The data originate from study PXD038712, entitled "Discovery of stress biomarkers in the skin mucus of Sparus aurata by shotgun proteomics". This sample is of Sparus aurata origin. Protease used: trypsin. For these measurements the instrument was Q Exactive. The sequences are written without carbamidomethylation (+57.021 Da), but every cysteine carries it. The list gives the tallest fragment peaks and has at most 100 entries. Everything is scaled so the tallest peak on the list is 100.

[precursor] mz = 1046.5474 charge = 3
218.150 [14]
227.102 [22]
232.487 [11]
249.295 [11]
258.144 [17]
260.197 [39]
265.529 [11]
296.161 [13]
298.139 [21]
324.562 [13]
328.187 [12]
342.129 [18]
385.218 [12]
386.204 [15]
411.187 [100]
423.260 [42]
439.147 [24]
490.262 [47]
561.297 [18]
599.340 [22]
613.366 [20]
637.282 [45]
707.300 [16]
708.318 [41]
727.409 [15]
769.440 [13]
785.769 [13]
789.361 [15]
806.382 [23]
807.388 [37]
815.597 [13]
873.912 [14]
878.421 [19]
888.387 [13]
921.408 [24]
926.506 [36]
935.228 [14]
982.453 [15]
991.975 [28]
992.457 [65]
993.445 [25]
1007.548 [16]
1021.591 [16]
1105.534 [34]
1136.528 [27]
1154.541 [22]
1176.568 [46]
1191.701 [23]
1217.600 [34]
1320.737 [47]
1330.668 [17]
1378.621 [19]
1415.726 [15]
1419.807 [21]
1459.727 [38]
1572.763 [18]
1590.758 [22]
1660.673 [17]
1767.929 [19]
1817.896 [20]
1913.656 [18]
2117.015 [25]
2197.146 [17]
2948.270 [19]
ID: VLDDLTTTRSDLEMQVEGLKEELVYLK
Match probability: 0.90
Modified residues: none; Mass error: -0.3 ppm; Cleavages seen: 10 of 26; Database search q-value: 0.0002
Peaks accounted for:
* 260.197 = y2
* 328.187 = b3
* 423.260 = y3
* 1021.591 = y8
* 1191.701 = y10
* 1217.600 = b11
* 1320.737 = y11
* 1419.807 = y12
* 1459.727 = b13
* 1572.763 = b14-H2O
* 1590.758 = b14
* 1817.896 = b16
Probably mixed in: YTAPAVCFMIPPTDPEAVAIADNMASQQK, charge 3, m/z 1046.16; its peaks: y4 490.262, y5 561.297, y7 806.382, y8 921.408, y10 1105.534, b10 1154.541, y11 1176.568